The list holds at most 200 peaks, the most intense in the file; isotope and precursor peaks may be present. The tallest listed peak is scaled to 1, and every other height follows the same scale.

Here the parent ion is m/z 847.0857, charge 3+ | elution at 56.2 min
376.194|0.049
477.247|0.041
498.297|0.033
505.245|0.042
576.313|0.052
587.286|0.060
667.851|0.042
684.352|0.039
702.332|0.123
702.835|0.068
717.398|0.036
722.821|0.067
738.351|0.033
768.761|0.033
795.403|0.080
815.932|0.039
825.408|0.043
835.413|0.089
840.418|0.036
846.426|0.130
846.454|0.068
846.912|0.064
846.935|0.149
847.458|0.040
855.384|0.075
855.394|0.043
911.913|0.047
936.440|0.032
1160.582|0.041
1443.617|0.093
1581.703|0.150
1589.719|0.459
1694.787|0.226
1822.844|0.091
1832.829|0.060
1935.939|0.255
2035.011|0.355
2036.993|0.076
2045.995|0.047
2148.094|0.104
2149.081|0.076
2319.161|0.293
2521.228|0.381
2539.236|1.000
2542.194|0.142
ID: GYGNLVIIQHGTSYTSTYAHNSR (confidence 90%)
Modifications: none
Elemental formula: C111H167N33O36
Monoisotopic mass: 2538.2251 Da
Mass error: +4.0 ppm
Explained intensity: 50%
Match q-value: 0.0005
Precursor neutral mass: 2538.235 Da
Matched peaks: 376.194 (y(3)), 477.247 (a(5)), 505.245 (b(5)), 587.286 (b(6)-NH3), 717.398 (b(7)), 722.821 (y(13)++), 855.384 (y(15)++), 911.913 (y(16)++), 1581.703 (y(14)), 1822.844 (y(16)), 1935.939 (y(17)), 2035.011 (y(18)), 2148.094 (y(19)), 2149.081 (y(19) iso1), 2319.161 (y(21)), 2539.236 (p)

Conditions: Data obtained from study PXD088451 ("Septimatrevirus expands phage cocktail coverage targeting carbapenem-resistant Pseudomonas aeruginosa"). Cleaved with trypsin. Acquisition instrument: timsTOF HT.